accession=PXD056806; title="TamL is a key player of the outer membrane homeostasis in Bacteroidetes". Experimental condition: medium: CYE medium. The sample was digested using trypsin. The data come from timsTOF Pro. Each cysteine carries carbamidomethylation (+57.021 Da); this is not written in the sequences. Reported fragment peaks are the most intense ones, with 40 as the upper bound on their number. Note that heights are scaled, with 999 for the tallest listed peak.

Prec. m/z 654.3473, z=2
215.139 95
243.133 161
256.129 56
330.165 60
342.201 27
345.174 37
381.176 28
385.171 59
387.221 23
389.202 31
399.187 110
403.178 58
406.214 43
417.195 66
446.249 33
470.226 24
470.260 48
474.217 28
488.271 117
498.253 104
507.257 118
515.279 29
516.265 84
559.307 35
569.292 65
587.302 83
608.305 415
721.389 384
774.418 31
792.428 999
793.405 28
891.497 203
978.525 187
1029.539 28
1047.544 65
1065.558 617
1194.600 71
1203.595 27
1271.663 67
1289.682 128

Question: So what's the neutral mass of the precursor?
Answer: That works out to 1306.680 Da: (m/z − 1.00728) × 2.

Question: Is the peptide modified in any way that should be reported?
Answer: Modifications to report: none.

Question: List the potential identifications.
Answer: LESSVAITTMGAK
Certainty: confident, 99%

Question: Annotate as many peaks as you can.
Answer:
406.214	y4
507.257	y5
608.305	y6
721.389	y7
792.428	y8
891.497	y9
446.249	y9 2+
978.525	y10
1065.558	y11
1194.600	y12
243.133	b2
330.165	b3
417.195	b4
516.265	b5
587.302	b6
774.418	y8-H2O
1047.544	y11-H2O
399.187	b4-H2O
498.253	b5-H2O
569.292	b6-H2O
215.139	a2
389.202	a4
488.271	a5
559.307	a6
345.174	internal SSVA
387.221	internal AITT
403.178	internal ESSV

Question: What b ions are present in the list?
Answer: b2, b3, b4, b5 and b6.

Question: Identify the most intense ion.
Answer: The m/z 792.428 peak is y8, meaning the last 8 residues (AITTMGAK), charge 1+.

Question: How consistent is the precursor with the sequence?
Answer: Compared with the calculated m/z (654.3474), the error amounts to -0.2 ppm.

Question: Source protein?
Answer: Outer membrane receptor proteins, mostly Fe transport (SAMN05444388_101690, A0A1M5H4G5), residues 128 to 140.